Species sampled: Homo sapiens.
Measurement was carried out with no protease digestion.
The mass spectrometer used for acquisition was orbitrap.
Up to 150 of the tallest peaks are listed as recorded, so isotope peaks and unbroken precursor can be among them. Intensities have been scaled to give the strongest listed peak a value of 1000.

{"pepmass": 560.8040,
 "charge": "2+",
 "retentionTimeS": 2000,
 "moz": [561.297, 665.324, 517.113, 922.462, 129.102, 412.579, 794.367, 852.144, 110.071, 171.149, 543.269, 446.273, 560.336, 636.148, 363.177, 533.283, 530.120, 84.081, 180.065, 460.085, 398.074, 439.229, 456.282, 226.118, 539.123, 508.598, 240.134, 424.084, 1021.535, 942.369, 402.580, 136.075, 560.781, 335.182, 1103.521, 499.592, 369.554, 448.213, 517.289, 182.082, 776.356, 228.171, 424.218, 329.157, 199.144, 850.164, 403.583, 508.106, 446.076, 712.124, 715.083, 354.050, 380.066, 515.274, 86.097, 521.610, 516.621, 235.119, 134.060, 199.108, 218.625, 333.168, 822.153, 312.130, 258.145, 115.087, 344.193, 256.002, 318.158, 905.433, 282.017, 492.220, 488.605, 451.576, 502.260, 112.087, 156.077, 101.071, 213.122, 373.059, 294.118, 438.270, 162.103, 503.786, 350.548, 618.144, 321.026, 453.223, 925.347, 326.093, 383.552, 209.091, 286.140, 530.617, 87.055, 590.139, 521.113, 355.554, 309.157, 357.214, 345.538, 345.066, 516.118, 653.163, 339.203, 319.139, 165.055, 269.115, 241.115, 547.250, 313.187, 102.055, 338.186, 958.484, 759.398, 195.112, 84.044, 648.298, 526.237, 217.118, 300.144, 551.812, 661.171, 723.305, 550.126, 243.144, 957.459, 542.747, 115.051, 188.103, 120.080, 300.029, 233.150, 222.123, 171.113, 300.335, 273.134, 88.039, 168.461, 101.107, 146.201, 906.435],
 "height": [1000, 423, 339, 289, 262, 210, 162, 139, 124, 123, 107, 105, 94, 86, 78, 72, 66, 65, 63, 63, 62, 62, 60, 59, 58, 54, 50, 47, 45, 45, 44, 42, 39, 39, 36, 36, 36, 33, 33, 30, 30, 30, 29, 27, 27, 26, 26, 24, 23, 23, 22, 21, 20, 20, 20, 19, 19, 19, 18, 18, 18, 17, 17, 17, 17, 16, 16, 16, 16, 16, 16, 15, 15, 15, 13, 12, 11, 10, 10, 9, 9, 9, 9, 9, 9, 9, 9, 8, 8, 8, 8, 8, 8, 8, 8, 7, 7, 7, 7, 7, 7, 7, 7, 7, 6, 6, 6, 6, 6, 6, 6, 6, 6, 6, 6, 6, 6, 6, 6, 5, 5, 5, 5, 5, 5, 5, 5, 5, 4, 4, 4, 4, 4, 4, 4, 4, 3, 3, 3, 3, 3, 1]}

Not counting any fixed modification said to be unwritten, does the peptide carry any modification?
None.

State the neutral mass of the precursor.
Neutral mass: 1119.593 Da; formula: (m/z − 1.00728) × 2.

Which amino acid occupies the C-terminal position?
Tyrosine (Y).

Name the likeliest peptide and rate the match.
VVKEPETRY (99%)

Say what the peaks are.
182.082 → y1
338.186 → y2
439.229 → y3
665.324 → y5
333.168 → y5++
794.367 → y6
922.462 → y7
1021.535 → y8
199.144 → b2
456.282 → b4
648.298 → y5-NH3
776.356 → y6-H2O
905.433 → y7-NH3
453.223 → y7-NH3++
502.260 → y8-H2O++
438.270 → b4-H2O
171.149 → a2
339.203 → internal VKE-H2O
357.214 → internal VKE
84.044 → Imm-E-H2O
84.081 → Imm-K-NH3
101.107 → Imm-K
102.055 → Imm-E
112.087 → Imm-R-NH3
136.075 → Imm-Y
906.435 → y7-NH3 M+1

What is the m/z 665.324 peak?
The identity of the m/z 665.324 peak is y5: the last 5 residues (PETRY), charge 1+.

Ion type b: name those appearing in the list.
b2 and b4.

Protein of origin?
Lysine-rich nucleolar protein 1 (KNOP1, Q1ED39), residues 21 to 29.